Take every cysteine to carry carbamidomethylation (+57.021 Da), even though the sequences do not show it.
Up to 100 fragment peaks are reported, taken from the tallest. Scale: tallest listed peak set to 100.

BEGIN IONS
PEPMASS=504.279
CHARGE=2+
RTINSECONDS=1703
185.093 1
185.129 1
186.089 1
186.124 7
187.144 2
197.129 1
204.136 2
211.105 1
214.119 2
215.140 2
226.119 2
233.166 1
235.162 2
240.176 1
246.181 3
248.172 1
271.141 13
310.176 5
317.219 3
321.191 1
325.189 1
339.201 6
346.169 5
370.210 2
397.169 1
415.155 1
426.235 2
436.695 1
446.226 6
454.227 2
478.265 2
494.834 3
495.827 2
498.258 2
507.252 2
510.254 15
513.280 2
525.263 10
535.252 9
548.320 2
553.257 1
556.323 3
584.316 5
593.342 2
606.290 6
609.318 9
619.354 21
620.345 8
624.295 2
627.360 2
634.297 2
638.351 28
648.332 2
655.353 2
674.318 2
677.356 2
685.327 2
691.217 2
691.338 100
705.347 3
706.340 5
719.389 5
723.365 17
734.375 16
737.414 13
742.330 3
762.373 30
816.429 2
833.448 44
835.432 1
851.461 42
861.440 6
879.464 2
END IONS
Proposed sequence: GVNVLADAVK + a sodium ion in place of a proton (+21.982 Da) (site open)
Match probability: 0.90
Other contenders: n/a
Neutral mass: 1006.543 Da
Fragment assignments: [(246.181, "y2"), (317.219, "y3"), (454.227, "y4"), (525.263, "y5"), (638.351, "y6"), (737.414, "y7"), (851.461, "y8"), (426.235, "y8++"), (271.141, "b3"), (370.210, "b4"), (691.338, "b7"), (762.373, "b8"), (861.440, "b9"), (507.252, "y5-H2O"), (620.345, "y6-H2O"), (833.448, "y8-H2O"), (674.318, "b7-NH3"), (185.129, "LA internal"), (186.124, "VN-CO internal"), (214.119, "VN internal")]

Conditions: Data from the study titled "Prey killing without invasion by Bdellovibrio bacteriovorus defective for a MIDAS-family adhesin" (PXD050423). Recorded for this sample: organism: Escherichia coli prey with Bdellovibrio bacteriovorus predator; strain: B. bacteriovorus HD100 Δbd0875 on E. coli S17-1; material: empty bdelloplasts enriched by Percoll gradient; genotype: predator deletion of bd0875 (MIDAS adhesin). Digested with trypsin. Instrument: Q Exactive; fragmentation: HCD.